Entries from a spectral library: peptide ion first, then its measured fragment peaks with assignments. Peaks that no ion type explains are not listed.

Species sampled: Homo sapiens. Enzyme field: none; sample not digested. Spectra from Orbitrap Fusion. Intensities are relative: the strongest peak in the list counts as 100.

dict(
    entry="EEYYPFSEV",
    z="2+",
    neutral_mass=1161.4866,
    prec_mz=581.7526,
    mz_array=[136.076, 259.093, 229.119, 217.134, 217.082, 422.156, 314.150, 404.145, 118.087, 120.081, 189.087, 245.129, 332.160, 241.082, 461.204, 578.283, 231.098, 585.221, 567.212, 199.071, 316.152, 557.226, 293.114, 654.280, 261.124, 682.274, 334.161, 560.273, 235.108, 233.129, 217.098, 898.363, 408.196],
    intensity_array=[100, 41, 36, 36, 34, 32, 31, 29, 29, 27, 23, 22, 20, 16, 13, 12, 12, 11, 11, 8, 8, 8, 6, 5, 5, 5, 4, 4, 4, 4, 4, 3, 3],
    annotation=["imm(Y)", "b2", "y2-H2O", "int(PF-CO)", "int(SE)", "b3", "int(PFS-H2O)", "b3-H2O", "y1", "imm(F)", "int(SE-CO)", "int(PF)", "int(PFS)", "b2-H2O", "int(PFSE)", "y5", "a2", "b4", "b4-H2O", "int(SE-H2O)", "y3-H2O", "a4", "int(EY)", "a5", "int(YP)", "b5", "y3", "y5-H2O", "int(FS)", "int(YP-CO)", "int(FS-H2O)", "b7-H2O", "int(YPF)"]
)
How sure: 99%

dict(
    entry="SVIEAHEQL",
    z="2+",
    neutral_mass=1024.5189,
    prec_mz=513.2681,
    mz_array=[159.113, 580.274, 839.428, 726.343, 597.299, 338.146, 708.334, 187.108, 526.263, 451.231, 709.321, 467.188, 110.071, 267.109, 209.104, 320.136, 466.205, 822.402, 114.092, 821.418, 243.134, 395.168, 181.109, 377.158, 173.092, 240.099, 132.102, 509.235, 579.290, 102.055, 249.099, 372.177, 201.087, 766.374, 239.114, 242.151, 258.109, 300.193],
    intensity_array=[100, 29, 28, 25, 24, 23, 22, 21, 19, 15, 13, 13, 13, 10, 10, 7, 7, 6, 6, 5, 5, 4, 4, 4, 4, 3, 3, 3, 3, 2, 2, 2, 2, 2, 2, 2, 2, 2],
    annotation=["a2", "y5-NH3", "y7", "y6", "y5", "int(EAH)", "y6-H2O", "b2", "y4", "int(IEAH)", "y6-NH3", "int(EAHE)", "imm(H)", "int(HE)", "int(AH)", "int(EAH-H2O)", "int(AHEQ)", "y7-NH3", "y1-H2O", "y7-H2O", "y2-NH3", "int(HEQ)", "int(AH-CO)", "int(HEQ-H2O)", "int(EA-CO)", "int(EQ-H2O)", "y1", "y4-NH3", "y5-H2O", "imm(E)", "int(HE-H2O)", "y3-NH3", "int(EA)", "b7", "int(HE-CO)", "y2-H2O", "int(EQ)", "b3"]
)
How sure: 99%

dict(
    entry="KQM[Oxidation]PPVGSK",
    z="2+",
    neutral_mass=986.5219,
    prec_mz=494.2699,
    mz_array=[584.341, 129.102, 667.378, 487.290, 291.167, 731.379, 147.113, 234.146, 130.087, 462.269, 859.432, 795.437, 404.196, 566.331, 340.198, 421.219, 438.234, 390.236, 239.152, 351.202, 101.107],
    intensity_array=[100, 45, 37, 21, 19, 16, 15, 13, 9, 9, 9, 8, 7, 6, 6, 6, 5, 5, 4, 4, 3],
    annotation=["y6", "y1-H2O", "y7-CH4SO", "y5", "y3", "y7", "y1", "y2", "y1-NH3", "precursor-CH4SO 2+", "y8", "y8-CH4SO", "b3", "y6-H2O", "b3-CH4SO", "b8 2+", "int(PPVGS)", "y4", "b2-H2O", "int(PPVG)", "a1"]
)
How sure: 99%

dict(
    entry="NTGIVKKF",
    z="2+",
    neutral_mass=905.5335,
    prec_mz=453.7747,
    mz_array=[294.182, 120.081, 216.098, 228.171, 188.103, 422.277, 257.198, 691.453, 521.345, 166.087, 143.118, 171.113, 396.754, 273.119, 255.109, 356.268, 346.230, 272.161, 634.429, 277.155, 270.182, 198.088, 792.499, 199.071, 254.150, 358.210, 317.718, 386.205, 387.747, 368.194],
    intensity_array=[100, 80, 79, 78, 78, 77, 70, 60, 49, 34, 25, 24, 24, 23, 23, 21, 19, 17, 15, 15, 14, 13, 13, 13, 12, 6, 6, 6, 5, 4],
    annotation=["y2", "imm(F)", "b2", "int(VK)", "a2", "y3", "int(KK)", "y6", "y4", "y1", "int(GI-CO)", "int(GI)", "y7 2+", "b3", "b3-H2O", "int(VKK)", "y6 2+", "int(TGI)", "y5", "y2-NH3", "int(GIV)", "b2-H2O", "y7", "b2-NH3", "int(TGI-H2O)", "a4", "y5 2+", "b4", "y7-H2O 2+", "b4-H2O"]
)
How sure: 99%

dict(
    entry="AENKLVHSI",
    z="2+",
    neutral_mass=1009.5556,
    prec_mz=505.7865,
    mz_array=[110.071, 173.092, 655.378, 356.194, 201.087, 810.480, 219.134, 338.182, 556.308, 102.054, 237.135, 350.219, 455.261, 225.098, 568.349, 455.297, 243.145, 437.253, 538.299, 461.258, 201.123, 696.440, 132.102, 478.313],
    intensity_array=[100, 79, 77, 71, 55, 47, 44, 42, 40, 37, 31, 26, 25, 24, 22, 22, 22, 18, 17, 12, 11, 10, 9, 8],
    annotation=["imm(H)", "a2", "b6", "y3", "b2", "y7", "y2", "y3-H2O", "b5", "imm(E)", "int(VH)", "int(LVH)", "y4", "int(HS)", "y5", "int(NKLV)", "int(NK)", "y4-H2O", "b5-H2O", "y8-H2O 2+", "y2-H2O", "y6", "y1", "int(KLVH)"]
)
How sure: 99%